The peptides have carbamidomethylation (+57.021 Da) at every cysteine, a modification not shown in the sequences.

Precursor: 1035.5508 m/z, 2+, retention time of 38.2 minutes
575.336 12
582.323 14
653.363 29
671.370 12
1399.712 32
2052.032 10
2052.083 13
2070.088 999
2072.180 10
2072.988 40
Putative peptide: TGQLASIPIGDN(deam)GRNSIEVK
Certainty: 0.35
Alternative assignments: TGQLASIPIGDNGRN(deam)SIEVK [0.20]; something else [0.45]
The site of the modification is ambiguous.
Precursor neutral mass: 2069.087 Da
Assignments, assuming the first: [(575.336, "y5"), (653.363, "b7-H2O"), (671.370, "b7"), (1399.712, "y13"), (2070.088, "prec")]

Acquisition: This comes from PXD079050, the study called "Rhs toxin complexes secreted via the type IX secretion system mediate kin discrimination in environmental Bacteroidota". The specimen is from Chryseobacterium nematophagum. Sample conditions: material: culture supernatant (secreted proteins); genotype: wild type; time: overnight culture; extract: TCA precipitation. Proteolysis: trypsin. Instrument of acquisition: timsTOF HT.